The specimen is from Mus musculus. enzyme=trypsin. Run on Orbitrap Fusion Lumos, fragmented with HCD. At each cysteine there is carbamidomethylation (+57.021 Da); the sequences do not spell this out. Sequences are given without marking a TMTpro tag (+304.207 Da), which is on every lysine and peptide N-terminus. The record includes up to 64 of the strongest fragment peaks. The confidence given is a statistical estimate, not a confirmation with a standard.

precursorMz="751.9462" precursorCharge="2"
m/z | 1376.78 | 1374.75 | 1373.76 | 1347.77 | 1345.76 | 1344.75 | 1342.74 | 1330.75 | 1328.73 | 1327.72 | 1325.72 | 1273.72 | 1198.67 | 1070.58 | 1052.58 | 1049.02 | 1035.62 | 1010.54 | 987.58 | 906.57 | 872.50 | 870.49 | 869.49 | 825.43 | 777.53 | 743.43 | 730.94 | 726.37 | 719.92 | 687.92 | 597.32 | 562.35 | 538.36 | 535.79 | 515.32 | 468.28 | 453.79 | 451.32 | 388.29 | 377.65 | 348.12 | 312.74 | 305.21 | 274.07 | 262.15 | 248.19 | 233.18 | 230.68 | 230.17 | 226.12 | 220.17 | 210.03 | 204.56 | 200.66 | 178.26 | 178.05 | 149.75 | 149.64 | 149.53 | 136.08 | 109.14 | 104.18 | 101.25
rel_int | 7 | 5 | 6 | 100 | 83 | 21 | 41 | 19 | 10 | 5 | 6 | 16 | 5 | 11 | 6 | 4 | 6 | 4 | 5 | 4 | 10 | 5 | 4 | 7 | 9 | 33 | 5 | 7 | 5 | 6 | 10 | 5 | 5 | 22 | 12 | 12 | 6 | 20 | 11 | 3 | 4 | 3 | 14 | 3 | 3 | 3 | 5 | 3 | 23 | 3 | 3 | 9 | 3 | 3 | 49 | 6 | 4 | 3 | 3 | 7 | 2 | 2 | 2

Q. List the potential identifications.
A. {"YEEVARK": "95%"}

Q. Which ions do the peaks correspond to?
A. 136.08 (immonium Y); 305.21 (cleaved tag); 451.32 (y1); 453.79 (y5++); 468.28 (b1); 597.32 (b2); 726.37 (b3); 743.43 (p-NH3++); 777.53 (y4); 825.43 (b4); 906.57 (y5); 1035.62 (y6); 1052.58 (b6)

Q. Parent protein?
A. Tropomyosin beta chain (Tpm2, P58774), residues 162 to 168 (other genes whose proteins hold it: 4).

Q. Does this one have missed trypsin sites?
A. Number missed: 1, directly after R6.

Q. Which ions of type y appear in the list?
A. y1, y4, y5 and y6.